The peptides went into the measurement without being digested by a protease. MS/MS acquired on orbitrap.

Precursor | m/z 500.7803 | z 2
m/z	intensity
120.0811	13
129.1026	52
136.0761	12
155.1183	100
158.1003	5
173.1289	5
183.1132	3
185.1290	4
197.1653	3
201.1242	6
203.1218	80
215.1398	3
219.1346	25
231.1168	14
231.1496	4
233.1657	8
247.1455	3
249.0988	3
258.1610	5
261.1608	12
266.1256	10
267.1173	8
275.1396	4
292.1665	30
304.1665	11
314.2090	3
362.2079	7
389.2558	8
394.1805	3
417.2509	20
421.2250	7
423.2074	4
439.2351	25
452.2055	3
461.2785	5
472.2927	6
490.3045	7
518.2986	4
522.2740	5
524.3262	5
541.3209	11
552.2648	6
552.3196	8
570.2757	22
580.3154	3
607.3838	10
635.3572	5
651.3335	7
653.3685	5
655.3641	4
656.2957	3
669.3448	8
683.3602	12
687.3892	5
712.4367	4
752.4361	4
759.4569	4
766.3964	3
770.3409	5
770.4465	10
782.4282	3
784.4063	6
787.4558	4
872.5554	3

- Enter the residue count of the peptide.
  Number of residues: 8.

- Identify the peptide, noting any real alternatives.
    VMYKFLTV (confidence 0.99)

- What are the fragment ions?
  a(2)+ 203.1218; internal YKF 439.2351; y(2)+ 219.1346; internal MYKF 570.2757; b(2)+ 231.1168; immonium F 120.0811; immonium Y 136.0761; y(5)+ 607.3838; y(6)+ 770.4465; b(5)+ 669.3448; internal KFL 389.2558; internal YKFL 552.3196; internal FLT 362.2079; internal KFLT 490.3045; b(5)-H2O+ 651.3335; y(2)-H2O+ 201.1242; y(4)-H2O+ 461.2785; b(4)+ 522.2740; internal MYK 423.2074; y(6)-H2O+ 752.4361; b(6)+ 782.4282; y(3)-H2O+ 314.2090; b(3)+ 394.1805

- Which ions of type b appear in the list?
  b2, b3, b4, b5 and b6.

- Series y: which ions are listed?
  y2, y5 and y6.